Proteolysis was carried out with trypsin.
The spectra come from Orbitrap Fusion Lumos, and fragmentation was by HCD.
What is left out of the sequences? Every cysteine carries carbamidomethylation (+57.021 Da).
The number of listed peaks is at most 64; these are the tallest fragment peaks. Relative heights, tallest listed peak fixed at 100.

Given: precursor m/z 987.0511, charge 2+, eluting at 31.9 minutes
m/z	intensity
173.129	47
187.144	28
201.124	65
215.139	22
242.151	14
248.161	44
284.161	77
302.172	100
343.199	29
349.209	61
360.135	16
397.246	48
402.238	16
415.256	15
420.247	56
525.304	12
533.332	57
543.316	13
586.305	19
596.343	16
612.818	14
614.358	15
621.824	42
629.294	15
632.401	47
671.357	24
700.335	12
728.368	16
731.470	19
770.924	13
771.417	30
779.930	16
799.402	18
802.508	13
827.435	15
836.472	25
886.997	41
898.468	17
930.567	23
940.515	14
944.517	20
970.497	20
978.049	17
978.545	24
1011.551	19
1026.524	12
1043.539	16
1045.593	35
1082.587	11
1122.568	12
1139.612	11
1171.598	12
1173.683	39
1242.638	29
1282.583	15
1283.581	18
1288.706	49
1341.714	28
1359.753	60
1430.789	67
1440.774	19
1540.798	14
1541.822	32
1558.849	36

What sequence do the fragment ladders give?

Precursor m/z 987.0511 at 2+ works out to 1972.088 Da neutral mass.

y ladder, read from the C-terminal end, beginning with water plus a proton (19.018):
y2 248.161: +229.143 = maybe K + T; order not shown
y3 349.209: +101.048 = T
y4 420.247: +71.038 = A
y5 533.332: +113.085 = L/I
y6 632.401: +99.069 = V
y7 731.470: +99.069 = V
y8 802.508: +71.038 = A
y9 930.567: +128.059 = Q
y10 1045.593: +115.026 = D
y11 1173.683: +128.090 = K
y12 1288.706: +115.023 = D
y13 1359.753: +71.047 = A
y14 1430.789: +71.036 = A
y15 1558.849: +128.060 = Q
Final y -> MH+: 414.25 = a gap (residues unknown)

b ladder from the N-terminus, baseline proton = 1.007:
b2 201.124: +200.117 = maybe L/I + S, or T + V; order not shown
b3 302.172: +101.048 = T
b4 415.256: +113.084 = L/I
b5 543.316: +128.060 = Q
b6 614.358: +71.042 = A
b? 1043.539: +429.181 = a gap (residues unknown)
b? 1171.598: +128.059 = Q
b? 1242.638: +71.040 = A
b? 1341.714: +99.076 = V
b? 1440.774: +99.060 = V

The steps fix (200.117 Da)TLQAADKDQAVVLAT(229.143 Da), where a mass stands for residues that they leave open. L stands for leucine or isoleucine, which have the same mass.

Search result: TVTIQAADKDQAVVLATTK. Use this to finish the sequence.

Gap 200.117 -> TV (200.116)
Gap 229.143 -> TK (229.143)
Calculated mass 1972.084 Da; observed 1972.088 Da.

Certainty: secure
Marked peaks: a2 = 173.129 | int. TI-CO = 187.144 | b2 = 201.124 | int. TI = 215.139 | int. IQ = 242.151 | y2 = 248.161 | b3-H2O = 284.161 | b3 = 302.172 | int. TIQ = 343.199 | y3 = 349.209 | b4-H2O = 397.246 | y4-H2O = 402.238 | b4 = 415.256 | y4 = 420.247 | b5-H2O = 525.304 | y5 = 533.332 | b5 = 543.316 | b11^2 = 586.305 | b6-H2O = 596.343 | b12-H2O^2 = 612.818 | b6 = 614.358 | b12^2 = 621.824 | y6 = 632.401 | b13^2 = 671.357 | y7 = 731.470 | y15-H2O^2 = 770.924 | y15-NH3^2 = 771.417 | y15^2 = 779.930 | y8 = 802.508 | y16^2 = 836.472 | y17^2 = 886.997 | y9 = 930.567 | parent-H2O^2 = 978.049 | parent-NH3^2 = 978.545 | b10-NH3 = 1026.524 | b10 = 1043.539 | y10 = 1045.593 | b11 = 1171.598 | y11 = 1173.683 | b12 = 1242.638 | y12 = 1288.706 | b13 = 1341.714 | y13 = 1359.753 | y14 = 1430.789 | b14 = 1440.774 | y15-NH3 = 1541.822 | y15 = 1558.849